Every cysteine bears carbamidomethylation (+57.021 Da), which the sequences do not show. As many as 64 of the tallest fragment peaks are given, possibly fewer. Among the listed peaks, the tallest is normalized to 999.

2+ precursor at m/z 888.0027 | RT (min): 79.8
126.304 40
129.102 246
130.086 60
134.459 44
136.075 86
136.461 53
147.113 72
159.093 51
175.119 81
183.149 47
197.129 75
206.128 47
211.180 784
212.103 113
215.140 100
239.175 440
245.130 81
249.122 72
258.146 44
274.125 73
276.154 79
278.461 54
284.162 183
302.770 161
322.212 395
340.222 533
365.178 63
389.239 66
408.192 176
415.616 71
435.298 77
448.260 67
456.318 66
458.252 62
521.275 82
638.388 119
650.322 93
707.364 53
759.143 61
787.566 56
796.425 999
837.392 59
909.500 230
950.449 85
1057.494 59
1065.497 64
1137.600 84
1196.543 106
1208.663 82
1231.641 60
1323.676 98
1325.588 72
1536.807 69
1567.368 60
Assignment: (+26.02)-LVTLNAEVIPFYLEK (85%)
Mods: an acetaldehyde adduct on the N-terminus; Calculated mass: 1773.9917 Da; Error: -0.5 ppm; Intensity explained: 70%; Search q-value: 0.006
Explained peaks: [(796.425, "y6"), (211.180, "a2"), (340.222, "b3"), (239.175, "b2"), (322.212, "b3-H2O"), (129.102, "y1-H2O"), (909.500, "y7"), (408.192, "internal-PFY"), (638.388, "b6"), (215.140, "internal-TL"), (650.322, "internal-PFYLE"), (136.075, "Y immonium"), (1137.600, "y9"), (521.275, "internal-IPFY"), (1208.663, "y10"), (245.130, "internal-PF"), (276.154, "y2"), (435.298, "b4-H2O"), (197.129, "internal-TL-H2O"), (147.113, "y1"), (1536.807, "y13"), (389.239, "y3"), (130.086, "y1-NH3"), (258.146, "y2-H2O")]

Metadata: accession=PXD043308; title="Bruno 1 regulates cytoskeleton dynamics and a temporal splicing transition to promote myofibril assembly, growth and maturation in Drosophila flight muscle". Source organism: Drosophila melanogaster. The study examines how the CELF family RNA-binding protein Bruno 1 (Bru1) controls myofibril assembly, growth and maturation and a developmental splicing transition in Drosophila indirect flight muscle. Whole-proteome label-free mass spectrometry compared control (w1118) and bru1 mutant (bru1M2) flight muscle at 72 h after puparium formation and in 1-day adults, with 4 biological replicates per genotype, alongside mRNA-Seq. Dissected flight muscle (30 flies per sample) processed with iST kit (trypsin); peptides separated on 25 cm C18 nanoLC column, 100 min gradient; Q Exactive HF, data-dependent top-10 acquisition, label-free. Sample conditions: material: flight muscle. Proteolysis: trypsin. Note that the data were acquired on Q Exactive HF with HCD fragmentation.